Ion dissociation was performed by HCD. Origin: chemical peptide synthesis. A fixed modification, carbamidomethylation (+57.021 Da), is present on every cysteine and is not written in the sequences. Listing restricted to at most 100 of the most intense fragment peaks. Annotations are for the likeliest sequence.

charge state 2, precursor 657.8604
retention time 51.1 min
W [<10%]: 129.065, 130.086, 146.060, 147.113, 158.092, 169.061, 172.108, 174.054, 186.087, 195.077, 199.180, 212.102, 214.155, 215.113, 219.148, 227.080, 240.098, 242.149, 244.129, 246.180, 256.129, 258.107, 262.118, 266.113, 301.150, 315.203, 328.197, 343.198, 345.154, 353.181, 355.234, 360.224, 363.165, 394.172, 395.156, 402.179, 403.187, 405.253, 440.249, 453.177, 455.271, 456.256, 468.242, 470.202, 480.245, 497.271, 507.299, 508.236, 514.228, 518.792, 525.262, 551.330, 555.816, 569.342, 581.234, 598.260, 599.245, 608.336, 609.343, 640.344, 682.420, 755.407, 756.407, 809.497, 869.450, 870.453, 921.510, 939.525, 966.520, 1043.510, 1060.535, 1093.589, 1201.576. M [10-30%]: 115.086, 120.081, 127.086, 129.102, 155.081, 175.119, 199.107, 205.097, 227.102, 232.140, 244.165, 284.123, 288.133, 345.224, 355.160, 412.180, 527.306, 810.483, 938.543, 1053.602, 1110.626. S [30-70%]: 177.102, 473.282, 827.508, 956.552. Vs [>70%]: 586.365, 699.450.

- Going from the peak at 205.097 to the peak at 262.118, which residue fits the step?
  For a gap of 57.021, the match is glycine (G), with residue mass 57.021.

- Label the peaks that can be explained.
  y1: 175.12
y2: 232.14
y3: 345.22
y4: 473.28
y5: 586.37
y6: 699.45
y7: 827.51
y8: 956.55
y9: 1053.60
y9++: 527.31
y10: 1110.63
y10++: 555.82
b2: 205.10
b3: 262.12
y1-NH3: 158.09
y2-NH3: 215.11
y3-NH3: 328.20
y4-H2O: 455.27
y4-NH3: 456.26
y5-NH3: 569.34
y6-NH3: 682.42
y7-NH3: 810.48
y8-H2O: 938.54
y8-NH3: 939.53
y9-NH3++: 518.79
y10-NH3: 1093.59
b5-H2O: 470.20
b6-H2O: 598.26
b6-NH3: 599.25
a2: 177.10
int. GP-CO: 127.09
int. GP: 155.08
int. PE-CO: 199.11
int. QI-CO: 214.16
int. PE: 227.10
int. EQ-H2O: 240.10
int. QI: 242.15
int. EQ: 258.11
int. GPE-H2O: 266.11
int. GPE: 284.12
int. PEQ: 355.16
int. QIL: 355.23
int. GPEQ: 412.18
int. PEQI: 468.24
F immonium: 120.08

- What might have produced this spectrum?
  GFGPEQILQLGR 99%

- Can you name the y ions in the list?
  y1, y2, y3, y4, y5, y6, y7, y8, y9 and y10.

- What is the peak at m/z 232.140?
  m/z 232.140: y2, the last 2 residues (GR), charge 1+.